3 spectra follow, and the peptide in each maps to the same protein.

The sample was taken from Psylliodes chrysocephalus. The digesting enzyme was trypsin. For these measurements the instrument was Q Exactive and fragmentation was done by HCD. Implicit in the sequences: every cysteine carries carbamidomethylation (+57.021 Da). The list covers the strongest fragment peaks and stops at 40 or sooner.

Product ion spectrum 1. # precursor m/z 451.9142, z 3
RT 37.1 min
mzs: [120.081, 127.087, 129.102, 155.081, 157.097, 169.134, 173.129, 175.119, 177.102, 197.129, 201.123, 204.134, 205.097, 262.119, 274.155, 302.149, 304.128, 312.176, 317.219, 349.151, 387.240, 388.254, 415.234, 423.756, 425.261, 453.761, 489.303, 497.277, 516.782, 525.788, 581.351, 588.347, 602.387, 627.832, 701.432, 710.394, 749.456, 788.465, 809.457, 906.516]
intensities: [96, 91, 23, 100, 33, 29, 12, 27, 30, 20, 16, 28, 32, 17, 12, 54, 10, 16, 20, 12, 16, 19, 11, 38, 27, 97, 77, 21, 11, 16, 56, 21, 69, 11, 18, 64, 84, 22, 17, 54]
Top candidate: VGFGSPVEGVLHR
Assignment confidence: confident, 99%
Annotation: {"y1": 175.119, "y2": 312.176, "y3": 425.261, "y5": 581.351, "y6": 710.394, "y7": 809.457, "y8": 906.516, "y8^2+": 453.761, "y9^2+": 497.277, "y10^2+": 525.788, "y12^2+": 627.832, "b2": 157.097, "y10-H2O^2+": 516.782, "a2": 129.102, "GFG internal": 262.119, "GFGS internal": 349.151, "imm(F)": 120.081}
Likely also present: GPFITALGK, 2+, precursor 452.27. Ions: b2 155.081, y2 204.134, b3 302.149, y3 317.219, y4 388.254, b4 415.234, y5 489.303, y6 602.387, y7 749.456

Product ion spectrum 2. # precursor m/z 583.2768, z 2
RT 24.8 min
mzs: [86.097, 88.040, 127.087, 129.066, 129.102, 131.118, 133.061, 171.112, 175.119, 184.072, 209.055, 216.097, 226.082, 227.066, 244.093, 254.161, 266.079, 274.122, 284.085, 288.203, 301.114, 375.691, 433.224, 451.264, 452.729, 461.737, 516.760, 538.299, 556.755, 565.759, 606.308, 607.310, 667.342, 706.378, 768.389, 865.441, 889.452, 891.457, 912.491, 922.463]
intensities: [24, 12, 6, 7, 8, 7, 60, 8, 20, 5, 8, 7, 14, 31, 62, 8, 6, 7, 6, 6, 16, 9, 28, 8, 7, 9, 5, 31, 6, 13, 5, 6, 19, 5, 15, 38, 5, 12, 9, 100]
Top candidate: DQGPTESYLR
Assignment confidence: confident, 99%
Annotation: {"y1": 175.119, "y2": 288.203, "y3": 451.264, "y4": 538.299, "y5": 667.342, "y6": 768.389, "y7": 865.441, "y7^2+": 433.224, "y8": 922.463, "y8^2+": 461.737, "b2": 244.093, "b3": 301.114, "y6-H2O^2+": 375.691, "y8-H2O^2+": 452.729, "y9-H2O^2+": 516.760, "b2-H2O": 226.082, "b2-NH3": 227.066, "b3-NH3": 284.085, "a1": 88.040, "a2": 216.097, "imm(L/I)": 86.097}

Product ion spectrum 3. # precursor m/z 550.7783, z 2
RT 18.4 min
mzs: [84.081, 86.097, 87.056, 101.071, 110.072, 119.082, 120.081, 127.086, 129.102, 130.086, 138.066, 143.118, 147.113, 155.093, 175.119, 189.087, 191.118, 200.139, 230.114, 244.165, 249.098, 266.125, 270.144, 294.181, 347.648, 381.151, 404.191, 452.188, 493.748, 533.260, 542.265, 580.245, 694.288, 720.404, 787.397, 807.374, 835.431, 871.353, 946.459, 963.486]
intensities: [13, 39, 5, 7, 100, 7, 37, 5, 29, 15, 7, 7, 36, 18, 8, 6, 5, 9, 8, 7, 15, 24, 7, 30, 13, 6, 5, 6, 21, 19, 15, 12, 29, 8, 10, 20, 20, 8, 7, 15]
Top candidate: HQDAQNLFK
Assignment confidence: confident, 99%
Annotation: {"y1": 147.113, "y2": 294.181, "y6": 720.404, "y7": 835.431, "y8": 963.486, "b2": 266.125, "b3": 381.151, "b4": 452.188, "b5": 580.245, "b6": 694.288, "b6^2+": 347.648, "b7": 807.374, "b7^2+": 404.191, "y1-H2O": 129.102, "y1-NH3": 130.086, "y8-NH3": 946.459, "b2-NH3": 249.098, "p-NH3^2+": 542.265, "imm(K-NH3)": 84.081, "imm(L/I)": 86.097, "imm(N)": 87.056, "imm(Q)": 101.071, "imm(H)": 110.072, "imm(F)": 120.081}

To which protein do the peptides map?
PDZ domain-containing protein (PSYICH_LOCUS9258, A0A9P0GFR4).

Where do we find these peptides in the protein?
VGFGSPVEGVLHR (39-51), HQDAQNLFK (68-76), DQGPTESYLR (185-194).

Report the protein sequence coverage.
32 of 355 residues; coverage 9%.